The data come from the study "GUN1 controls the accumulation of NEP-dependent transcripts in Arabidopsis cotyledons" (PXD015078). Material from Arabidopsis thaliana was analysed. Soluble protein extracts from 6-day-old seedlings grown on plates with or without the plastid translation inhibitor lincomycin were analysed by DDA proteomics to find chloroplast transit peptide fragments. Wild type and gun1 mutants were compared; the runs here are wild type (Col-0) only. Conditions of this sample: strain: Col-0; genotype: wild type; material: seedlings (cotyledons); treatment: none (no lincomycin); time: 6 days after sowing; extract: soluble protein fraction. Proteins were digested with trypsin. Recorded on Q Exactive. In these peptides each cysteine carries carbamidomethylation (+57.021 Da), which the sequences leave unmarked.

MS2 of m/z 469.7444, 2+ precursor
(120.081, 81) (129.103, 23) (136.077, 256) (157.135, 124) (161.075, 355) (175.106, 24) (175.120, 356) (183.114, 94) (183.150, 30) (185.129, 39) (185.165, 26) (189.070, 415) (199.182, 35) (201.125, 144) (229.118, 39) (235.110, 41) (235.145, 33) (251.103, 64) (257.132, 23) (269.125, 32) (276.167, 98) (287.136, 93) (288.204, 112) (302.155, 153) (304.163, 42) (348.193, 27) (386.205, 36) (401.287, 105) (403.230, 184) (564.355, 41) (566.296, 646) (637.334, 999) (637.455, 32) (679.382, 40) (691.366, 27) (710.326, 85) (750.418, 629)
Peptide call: GMLAYVER (99%)
Mods: none | Chemical formula: C41H67N11O12S | Bonds covered: 6 of 7 | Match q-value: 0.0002 | Observed mass: 937.474 Da | Residues the ladder does not order: G1-M2
Explained peaks:
(120.081, 81) [none] (129.103, 23) [none] (136.077, 256) [immonium Y] (157.135, 124) [LA-CO internal] (161.075, 355) [a2] (175.106, 24) [none] (175.120, 356) [y1] (183.114, 94) [none] (183.150, 30) [none] (185.129, 39) [LA internal] (185.165, 26) [none] (189.070, 415) [b2] (199.182, 35) [none] (201.125, 144) [VE-CO internal] (229.118, 39) [VE internal] (235.110, 41) [AY internal] (235.145, 33) [none] (251.103, 64) [none] (257.132, 23) [none] (269.125, 32) [none] (276.167, 98) [none] (287.136, 93) [y2-NH3] (288.204, 112) [none] (302.155, 153) [b3] (304.163, 42) [y2] (348.193, 27) [LAY internal] (386.205, 36) [y3-NH3] (401.287, 105) [none] (403.230, 184) [y3] (564.355, 41) [none] (566.296, 646) [y4] (637.334, 999) [y5] (637.455, 32) [none] (679.382, 40) [none] (691.366, 27) [none] (710.326, 85) [none] (750.418, 629) [y6]